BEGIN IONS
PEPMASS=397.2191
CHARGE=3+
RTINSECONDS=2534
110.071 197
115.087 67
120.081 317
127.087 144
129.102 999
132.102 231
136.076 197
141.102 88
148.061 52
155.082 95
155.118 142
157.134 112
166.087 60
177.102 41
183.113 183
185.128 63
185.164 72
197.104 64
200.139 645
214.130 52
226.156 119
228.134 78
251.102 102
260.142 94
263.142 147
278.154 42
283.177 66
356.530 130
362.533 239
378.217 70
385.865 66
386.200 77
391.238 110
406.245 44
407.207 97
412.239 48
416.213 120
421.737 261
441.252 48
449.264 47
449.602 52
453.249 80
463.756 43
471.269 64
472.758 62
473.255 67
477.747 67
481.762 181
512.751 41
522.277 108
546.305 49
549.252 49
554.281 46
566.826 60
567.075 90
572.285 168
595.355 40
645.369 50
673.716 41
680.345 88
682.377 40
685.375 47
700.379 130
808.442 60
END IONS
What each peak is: 132.102 -> y1 +L, 263.142 -> y2 +M, 391.238 -> y3 +K, 522.277 -> y4 +M, 680.345 -> y6 +GT, 808.442 -> y7 +K, 453.249 -> y8(2+) +P, 481.762 -> y9(2+) +G, 228.134 -> b2 +NL, 472.758 -> y9-H2O(2+), 200.139 -> a2, 283.177 -> internal GPK, 473.255 -> y9-H2O(2+) M+1
Interpretation: NLGPKGTMKML
Assignment confidence: confident, 99%
Other contenders: nothing close
Elemental formula: C51H92N14O14S2; Calculated monoisotopic mass: 1188.6359 Da; Error: -0.3 ppm; Cleavages seen: 8 of 10; Neutral mass: 1188.635 Da

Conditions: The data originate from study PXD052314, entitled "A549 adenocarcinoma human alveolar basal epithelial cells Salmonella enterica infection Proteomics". Species listed for the study: Escherichia coli and Homo sapiens. Sample details: strain: A549; material: cells. The peptides were measured without protease digestion. Run on Orbitrap Exploris 480, fragmented with HCD.